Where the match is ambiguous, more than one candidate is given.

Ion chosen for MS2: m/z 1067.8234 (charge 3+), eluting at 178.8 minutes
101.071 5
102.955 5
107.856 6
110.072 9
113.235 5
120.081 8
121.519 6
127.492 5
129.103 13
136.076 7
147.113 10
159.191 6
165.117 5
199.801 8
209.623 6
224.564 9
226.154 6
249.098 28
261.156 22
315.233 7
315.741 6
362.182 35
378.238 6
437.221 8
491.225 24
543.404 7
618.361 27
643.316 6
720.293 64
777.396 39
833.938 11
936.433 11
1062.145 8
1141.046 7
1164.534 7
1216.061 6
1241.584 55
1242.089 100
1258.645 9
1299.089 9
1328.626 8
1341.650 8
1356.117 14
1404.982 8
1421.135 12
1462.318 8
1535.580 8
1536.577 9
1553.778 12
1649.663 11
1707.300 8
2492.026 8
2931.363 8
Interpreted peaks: 147.113 -> y1 +K, 261.156 -> y2 +N, 618.361 -> y5 +PFI, 1328.626 -> y11, 1553.778 -> y13 +PK, 777.396 -> y13^2+, 833.938 -> y14^2+ +I, 1241.584 -> y22^2+, 1299.089 -> y23^2+ +D, 1356.117 -> y24^2+ +N, 249.098 -> b2 +[-17.0265]-QH, 362.182 -> b3 +L, 491.225 -> b4 +E, 720.293 -> b6 +ND, 1535.580 -> b14, 129.103 -> y1-H2O, 1062.145 -> prec-NH3^3+, 226.154 -> internal PK, 101.071 -> Imm-Q, 110.072 -> Imm-H, 120.081 -> Imm-F, 136.076 -> Imm-Y, 1242.089 -> y22^2+ iso1, 1536.577 -> b14 iso1
Call: [-17.0265]-QHLENDPGSNEDTDIPKGYMDLMPFINK
Reliability: good
Modifications: cyclisation to pyroglutamate on the N-terminus
Molecular formula: C139H209N35O48S2
Precursor mass error: +1.7 ppm
Matched intensity: 71%
Bonds covered: 11 of 27
Protein match: Thioredoxin-like protein 1 (TXNL1, O43396)
Residues: 105-132
Protein's organism: Homo sapiens
Measured neutral mass: 3200.448 Da
Order not fixed by the main ion series: Q1-H2, P7-D14, P16-K17, G18-M23, P24-I26

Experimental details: Species of origin: Homo sapiens. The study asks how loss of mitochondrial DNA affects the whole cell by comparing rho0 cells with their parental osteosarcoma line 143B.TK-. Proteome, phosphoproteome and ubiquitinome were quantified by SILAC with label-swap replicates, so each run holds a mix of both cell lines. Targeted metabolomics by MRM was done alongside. Conditions of this sample: material: cells; strain: 143B.TK- and its rho0 derivative (mixed); method: SILAC labelling, Q Exactive; silac mix: rho0 cells versus parental 143B.TK- cells. Enzymatic digestion was performed using trypsin. MS2 fragmentation method: HCD.